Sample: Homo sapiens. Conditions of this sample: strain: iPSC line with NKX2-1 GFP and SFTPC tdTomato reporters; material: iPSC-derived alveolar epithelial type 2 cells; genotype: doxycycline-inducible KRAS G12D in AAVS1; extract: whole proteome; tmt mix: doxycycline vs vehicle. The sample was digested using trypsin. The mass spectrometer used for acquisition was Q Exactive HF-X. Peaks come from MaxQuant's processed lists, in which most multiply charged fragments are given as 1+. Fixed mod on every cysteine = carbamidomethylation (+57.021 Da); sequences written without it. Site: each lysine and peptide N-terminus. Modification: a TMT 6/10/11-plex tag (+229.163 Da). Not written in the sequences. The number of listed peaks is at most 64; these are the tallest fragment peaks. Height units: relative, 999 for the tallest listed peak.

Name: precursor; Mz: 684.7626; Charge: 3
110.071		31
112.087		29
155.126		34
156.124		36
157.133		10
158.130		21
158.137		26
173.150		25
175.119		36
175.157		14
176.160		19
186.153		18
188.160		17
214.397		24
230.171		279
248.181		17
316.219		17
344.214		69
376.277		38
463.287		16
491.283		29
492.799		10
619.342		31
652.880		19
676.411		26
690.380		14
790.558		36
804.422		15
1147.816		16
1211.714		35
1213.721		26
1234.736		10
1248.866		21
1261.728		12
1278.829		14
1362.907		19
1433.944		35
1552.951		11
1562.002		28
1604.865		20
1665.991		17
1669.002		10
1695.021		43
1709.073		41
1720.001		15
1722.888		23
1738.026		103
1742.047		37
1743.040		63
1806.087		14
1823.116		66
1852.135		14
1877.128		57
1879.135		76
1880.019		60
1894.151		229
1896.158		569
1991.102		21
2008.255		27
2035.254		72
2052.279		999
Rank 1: NFQANTKGKK, 90%
Modified residues: only the fixed ones | Monoisotopic mass: 2051.2663 Da | Explained intensity: 45% | Bonds covered: 8 of 9 | From protein: DnaJ homolog subfamily C member 8 (DNAJC8, O75937) | Location: 225-234 | Measured neutral mass: 2051.266 Da
Peak assignments: 230.171 [cleaved tag]; 316.219 [a1]; 344.214 [b1]; 376.277 [y1]; 463.287 [a2]; 491.283 [b2]; 619.342 [b3]; 690.380 [b4]; 790.558 [y3]; 804.422 [b5]; 1147.816 [y4]; 1248.866 [y5]; 1362.907 [y6]; 1433.944 [y7]; 1562.002 [y8]; 1709.073 [y9]; 2052.279 [parent]